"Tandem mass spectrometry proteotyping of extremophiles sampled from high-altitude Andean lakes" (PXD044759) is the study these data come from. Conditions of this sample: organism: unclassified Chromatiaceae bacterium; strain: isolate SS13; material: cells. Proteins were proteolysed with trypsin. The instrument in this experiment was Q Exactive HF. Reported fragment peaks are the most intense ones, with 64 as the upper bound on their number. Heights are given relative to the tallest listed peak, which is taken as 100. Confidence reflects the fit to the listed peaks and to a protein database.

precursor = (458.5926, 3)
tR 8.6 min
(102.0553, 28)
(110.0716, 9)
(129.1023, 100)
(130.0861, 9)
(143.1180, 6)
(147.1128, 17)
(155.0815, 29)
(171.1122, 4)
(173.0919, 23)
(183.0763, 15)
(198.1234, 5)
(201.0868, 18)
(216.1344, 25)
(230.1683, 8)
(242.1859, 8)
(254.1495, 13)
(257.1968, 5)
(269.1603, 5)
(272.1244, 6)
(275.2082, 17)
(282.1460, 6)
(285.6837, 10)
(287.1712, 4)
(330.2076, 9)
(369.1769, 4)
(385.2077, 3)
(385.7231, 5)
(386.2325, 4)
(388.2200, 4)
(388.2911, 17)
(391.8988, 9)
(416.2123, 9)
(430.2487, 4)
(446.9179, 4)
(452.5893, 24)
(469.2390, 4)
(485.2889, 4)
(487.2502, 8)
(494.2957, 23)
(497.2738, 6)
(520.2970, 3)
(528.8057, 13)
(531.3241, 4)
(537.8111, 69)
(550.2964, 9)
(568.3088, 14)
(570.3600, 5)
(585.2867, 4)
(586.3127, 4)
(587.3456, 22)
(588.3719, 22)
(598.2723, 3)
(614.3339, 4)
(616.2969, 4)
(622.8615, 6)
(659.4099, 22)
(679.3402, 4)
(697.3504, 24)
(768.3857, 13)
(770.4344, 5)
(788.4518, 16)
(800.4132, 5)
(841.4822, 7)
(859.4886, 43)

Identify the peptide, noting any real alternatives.
EAVSKAEAEALKK - confident, 99%

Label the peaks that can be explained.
{"102.0553": "a1", "129.1023": "y1-H2O", "130.0861": "y1-NH3", "143.1180": "int. AV-CO", "147.1128": "y1", "171.1122": "int. AV", "173.0919": "a2", "183.0763": "b2-H2O", "198.1234": "int. SK-H2O", "201.0868": "b2", "216.1344": "int. SK", "230.1683": "y4++", "242.1859": "int. LK", "257.1968": "y2-H2O", "269.1603": "int. SKA-H2O", "272.1244": "int. AEA", "275.2082": "y2", "282.1460": "b3-H2O", "285.6837": "y5-H2O++", "287.1712": "int. SKA", "330.2076": "y6++", "369.1769": "b4-H2O", "385.2077": "int. AEAL", "385.7231": "y7-H2O++", "388.2911": "y3", "391.8988": "y11+++", "416.2123": "int. SKAE", "430.2487": "y8++", "452.5893": "precursor-H2O+++", "485.2889": "y9-H2O++", "494.2957": "y9++", "497.2738": "b5-H2O", "528.8057": "y10-H2O++", "537.8111": "y10++", "568.3088": "b6-H2O", "570.3600": "y5-H2O", "587.3456": "y11++", "588.3719": "y5", "614.3339": "b12++", "622.8615": "y12++", "659.4099": "y6", "697.3504": "b7-H2O", "768.3857": "b8-H2O", "770.4344": "y7-H2O", "788.4518": "y7", "841.4822": "y8-H2O", "859.4886": "y8"}